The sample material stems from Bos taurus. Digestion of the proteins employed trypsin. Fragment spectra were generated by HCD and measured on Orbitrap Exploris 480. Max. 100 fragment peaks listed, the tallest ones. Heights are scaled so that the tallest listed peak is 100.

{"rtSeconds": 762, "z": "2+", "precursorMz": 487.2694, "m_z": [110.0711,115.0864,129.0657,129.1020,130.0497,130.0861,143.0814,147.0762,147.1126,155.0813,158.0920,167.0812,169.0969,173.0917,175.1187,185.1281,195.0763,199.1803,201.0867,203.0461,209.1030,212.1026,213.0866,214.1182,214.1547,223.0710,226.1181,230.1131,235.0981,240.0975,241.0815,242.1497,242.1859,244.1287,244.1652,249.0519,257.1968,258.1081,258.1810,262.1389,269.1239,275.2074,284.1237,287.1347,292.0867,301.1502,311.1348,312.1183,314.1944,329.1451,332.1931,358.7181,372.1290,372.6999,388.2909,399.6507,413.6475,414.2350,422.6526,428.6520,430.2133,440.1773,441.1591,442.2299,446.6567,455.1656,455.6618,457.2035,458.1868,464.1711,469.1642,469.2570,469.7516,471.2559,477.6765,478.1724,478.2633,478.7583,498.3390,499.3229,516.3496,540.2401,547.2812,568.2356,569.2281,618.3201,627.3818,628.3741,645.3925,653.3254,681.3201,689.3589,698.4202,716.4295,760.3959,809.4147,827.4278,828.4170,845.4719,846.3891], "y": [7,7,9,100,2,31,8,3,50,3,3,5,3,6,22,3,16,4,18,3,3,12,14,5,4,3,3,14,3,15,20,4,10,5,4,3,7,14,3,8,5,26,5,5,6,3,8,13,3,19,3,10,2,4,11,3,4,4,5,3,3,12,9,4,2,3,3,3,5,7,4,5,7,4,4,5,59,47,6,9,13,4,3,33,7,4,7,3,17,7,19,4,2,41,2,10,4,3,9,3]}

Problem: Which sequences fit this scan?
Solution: QEAEQLKK - very high, 99%

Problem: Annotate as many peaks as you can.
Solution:
147.1126 y1
275.2074 y2
388.2909 y3
516.3496 y4
645.3925 y5
716.4295 y6
358.7181 y6^2
845.4719 y7
258.1081 b2
329.1451 b3
458.1868 b4
827.4278 b7
129.1020 y1-H2O
130.0861 y1-NH3
257.1968 y2-H2O
258.1810 y2-NH3
498.3390 y4-H2O
499.3229 y4-NH3
627.3818 y5-H2O
314.1944 y5-H2O^2
698.4202 y6-H2O
414.2350 y7-H2O^2
240.0975 b2-H2O
241.0815 b2-NH3
311.1348 b3-H2O
312.1183 b3-NH3
440.1773 b4-H2O
441.1591 b4-NH3
568.2356 b5-H2O
681.3201 b6-H2O
809.4147 b7-H2O
230.1131 a2
301.1502 a3
478.2633 prec-H2O^2
478.7583 prec-NH3^2
173.0917 internal-EA-CO
201.0867 internal-EA
214.1547 internal-QL-CO
242.1497 internal-QL
242.1859 internal-LK
442.2299 internal-AEQL

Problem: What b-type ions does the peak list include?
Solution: b2, b3, b4 and b7.

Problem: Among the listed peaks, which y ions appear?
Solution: y1, y2, y3, y4, y5, y6 and y7.

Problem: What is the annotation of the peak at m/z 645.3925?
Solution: It is y5 at m/z 645.3925: the last 5 residues (EQLKK), charge 1+.

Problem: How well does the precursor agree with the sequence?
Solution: Theory gives m/z 487.2693; the error is then +0.2 ppm.